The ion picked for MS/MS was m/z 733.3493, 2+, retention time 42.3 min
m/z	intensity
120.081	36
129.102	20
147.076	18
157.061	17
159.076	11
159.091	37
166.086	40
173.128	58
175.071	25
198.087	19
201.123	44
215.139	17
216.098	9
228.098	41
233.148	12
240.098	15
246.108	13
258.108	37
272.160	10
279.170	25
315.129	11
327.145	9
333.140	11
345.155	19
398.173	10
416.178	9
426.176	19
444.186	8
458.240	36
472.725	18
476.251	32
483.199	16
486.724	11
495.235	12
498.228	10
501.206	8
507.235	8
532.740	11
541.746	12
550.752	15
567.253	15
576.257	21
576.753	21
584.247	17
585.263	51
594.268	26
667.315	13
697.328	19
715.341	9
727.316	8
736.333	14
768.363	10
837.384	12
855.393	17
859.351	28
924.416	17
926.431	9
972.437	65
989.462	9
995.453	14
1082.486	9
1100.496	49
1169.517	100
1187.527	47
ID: SSASTSSHNLQSIF, very strong
Molecular formula: C61H96N18O24
Mass error: -0.3 ppm
Bond coverage: 8 of 13
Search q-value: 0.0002
Protein: Matrin-3 (MATR3, P43243)
Protein positions: 74-87
Observed mass: 1464.684 Da
What each peak is: 1169.517 b12-H2O; 972.437 b10; 173.128 internal SI-CO; 585.263 b12-H2O^2; 1100.496 b11; 1187.527 b12; 201.123 internal SI; 228.098 b3-H2O; 166.086 y1; 120.081 imm. F; 476.251 y4-H2O; 859.351 b9; 594.268 b12^2; 279.170 y2; 175.071 b2; 198.087 internal QS-H2O; 426.176 internal SSHN; 147.076 a2; 157.061 b2-H2O; 550.752 b11^2; 246.108 b3; 541.746 b11-H2O^2; 486.724 b10^2; 159.076 internal SA; 333.140 b4; 315.129 b4-H2O; 416.178 b5-H2O; 1082.486 b11-H2O; 216.098 internal QS

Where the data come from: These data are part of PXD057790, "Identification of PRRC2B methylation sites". The specimen is from Homo sapiens. Anti-HA immunoprecipitation from HEK 293T cells; S-trap digestion with chymotrypsin, reduction and alkylation, Oasis HLB cleanup; nanoAcquity nanoLC on Q Exactive Plus, DDA Top10; Proteome Discoverer search for arginine methylation. Enzyme: chymotrypsin. Fragmented using HCD.